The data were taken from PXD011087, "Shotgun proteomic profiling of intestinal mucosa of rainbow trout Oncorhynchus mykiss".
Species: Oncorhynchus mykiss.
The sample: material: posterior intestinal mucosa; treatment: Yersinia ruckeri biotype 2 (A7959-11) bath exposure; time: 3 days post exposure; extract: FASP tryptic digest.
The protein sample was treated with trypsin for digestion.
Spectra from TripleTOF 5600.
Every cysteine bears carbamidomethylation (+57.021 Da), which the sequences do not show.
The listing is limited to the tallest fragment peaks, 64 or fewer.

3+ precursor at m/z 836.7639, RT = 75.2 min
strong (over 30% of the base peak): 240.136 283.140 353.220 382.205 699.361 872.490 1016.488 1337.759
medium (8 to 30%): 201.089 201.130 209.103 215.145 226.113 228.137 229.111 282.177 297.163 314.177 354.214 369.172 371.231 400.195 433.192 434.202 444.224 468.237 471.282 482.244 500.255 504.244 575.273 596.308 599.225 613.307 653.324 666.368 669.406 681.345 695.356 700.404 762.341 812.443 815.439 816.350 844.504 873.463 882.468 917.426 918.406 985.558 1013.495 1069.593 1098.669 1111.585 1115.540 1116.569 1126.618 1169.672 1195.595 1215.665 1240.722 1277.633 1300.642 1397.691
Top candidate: EALAQSVLAEVPGQVVTYFNMNK
Estimated confidence: highly likely, 90%
Calculated monoisotopic mass: 2507.2730 Da | Bonds covered: 8 of 22 | Precursor neutral mass: 2507.270 Da
Peak annotations: y7 (917.426) | y8 (1016.488) | y9 (1115.540) | y11 (1300.642) | y12 (1397.691) | b2 (201.089) | b7 (699.361) | b8 (812.443) | b11 (1111.585) | y10-H2O^2 (613.307) | b7-H2O (681.345) | int PGQ (283.140) | int SVLA (371.231)